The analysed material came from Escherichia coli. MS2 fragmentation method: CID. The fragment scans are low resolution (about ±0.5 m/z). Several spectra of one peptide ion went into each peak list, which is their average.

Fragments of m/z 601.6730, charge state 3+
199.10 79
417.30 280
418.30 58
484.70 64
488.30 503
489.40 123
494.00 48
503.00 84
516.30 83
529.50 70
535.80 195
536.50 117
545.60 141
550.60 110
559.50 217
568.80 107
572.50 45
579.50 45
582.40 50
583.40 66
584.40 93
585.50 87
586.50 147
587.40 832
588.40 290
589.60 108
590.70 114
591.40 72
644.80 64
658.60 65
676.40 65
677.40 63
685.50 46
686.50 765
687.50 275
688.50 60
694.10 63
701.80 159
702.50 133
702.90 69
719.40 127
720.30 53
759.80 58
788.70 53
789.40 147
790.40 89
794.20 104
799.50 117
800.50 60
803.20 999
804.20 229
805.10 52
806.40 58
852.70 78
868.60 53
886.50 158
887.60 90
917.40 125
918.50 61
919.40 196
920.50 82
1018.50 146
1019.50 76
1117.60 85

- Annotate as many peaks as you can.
  199.10,b2
417.30,y3
418.30,y3 13C
488.30,y4
489.40,y4 13C
503.00,b9²⁺
535.80,y14³⁺
559.50,b10²⁺
568.80,y15³⁺
572.50,y10²⁺
587.40,y5
588.40,y5 13C
658.60,b12²⁺
686.50,y6
687.50,y6 13C
694.10,b13²⁺
701.80,y12²⁺
789.40,b7
790.40,b7 13C
799.50,y7
800.50,y7 13C
803.20,y14²⁺
852.70,y15²⁺
868.60,y8-H2O
886.50,y8
887.60,y8 13C
917.40,b8
918.50,b8 13C
1117.60,b10

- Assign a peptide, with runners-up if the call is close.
  VVSDKMEKSIVVAIER
Assignment confidence: secure
Other contenders: none close